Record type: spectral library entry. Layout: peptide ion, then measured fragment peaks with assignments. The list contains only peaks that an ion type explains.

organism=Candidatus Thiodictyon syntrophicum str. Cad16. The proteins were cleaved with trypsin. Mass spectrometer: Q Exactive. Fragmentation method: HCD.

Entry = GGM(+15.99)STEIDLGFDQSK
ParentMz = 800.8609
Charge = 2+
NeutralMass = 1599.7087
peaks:
m/z: 147.1126 RelativeIntensity: 6 annotation: y1,
m/z: 262.0846 RelativeIntensity: 15 annotation: b3,
m/z: 344.1917 RelativeIntensity: 10 annotation: y3-18,
m/z: 362.2032 RelativeIntensity: 22 annotation: y3,
m/z: 477.2296 RelativeIntensity: 41 annotation: y4,
m/z: 624.2994 RelativeIntensity: 11 annotation: y5,
m/z: 681.3163 RelativeIntensity: 80 annotation: y6,
m/z: 794.4034 RelativeIntensity: 66 annotation: y7,
m/z: 909.4335 RelativeIntensity: 100 annotation: y8,
m/z: 1022.5100 RelativeIntensity: 77 annotation: y9,
m/z: 1151.5586 RelativeIntensity: 52 annotation: y10,
m/z: 1252.6050 RelativeIntensity: 13 annotation: y11,
m/z: 1339.6323 RelativeIntensity: 21 annotation: y12
$$$$
Confidence in the match: very high

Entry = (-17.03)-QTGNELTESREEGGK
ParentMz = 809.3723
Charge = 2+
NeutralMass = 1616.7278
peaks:
m/z: 129.1022 RelativeIntensity: 17 annotation: y1-18,
m/z: 130.0864 RelativeIntensity: 6 annotation: y1-17,
m/z: 147.1126 RelativeIntensity: 20 annotation: y1,
m/z: 172.0717 RelativeIntensity: 16 annotation: internal GN,
m/z: 261.1556 RelativeIntensity: 34 annotation: y3,
m/z: 301.1134 RelativeIntensity: 7 annotation: internal GNE,
m/z: 356.1563 RelativeIntensity: 21 annotation: a4,
m/z: 366.1394 RelativeIntensity: 5 annotation: b4-18,
m/z: 372.1877 RelativeIntensity: 8 annotation: y4-18,
m/z: 384.1511 RelativeIntensity: 30 annotation: b4,
m/z: 496.1670 RelativeIntensity: 16 annotation: b5-17,
m/z: 513.1942 RelativeIntensity: 100 annotation: b5,
m/z: 519.2401 RelativeIntensity: 5 annotation: y5,
m/z: 553.2780 RelativeIntensity: 16 annotation: y10^2+,
m/z: 617.8000 RelativeIntensity: 7 annotation: y11^2+,
m/z: 675.3420 RelativeIntensity: 8 annotation: y6,
m/z: 709.3167 RelativeIntensity: 8 annotation: b7-18,
m/z: 727.3231 RelativeIntensity: 5 annotation: b7,
m/z: 762.3748 RelativeIntensity: 32 annotation: y7,
m/z: 800.3648 RelativeIntensity: 30 annotation: parent-18^2+,
m/z: 891.4218 RelativeIntensity: 28 annotation: y8,
m/z: 974.4544 RelativeIntensity: 8 annotation: y9-18,
m/z: 975.4445 RelativeIntensity: 7 annotation: y9-17,
m/z: 992.4649 RelativeIntensity: 77 annotation: y9,
m/z: 1099.5045 RelativeIntensity: 6 annotation: b10,
m/z: 1105.5479 RelativeIntensity: 23 annotation: y10,
m/z: 1228.5349 RelativeIntensity: 7 annotation: b11,
m/z: 1357.5886 RelativeIntensity: 33 annotation: b12,
m/z: 1414.6096 RelativeIntensity: 19 annotation: b13,
m/z: 1471.6255 RelativeIntensity: 18 annotation: b14
$$$$
Confidence in the match: very high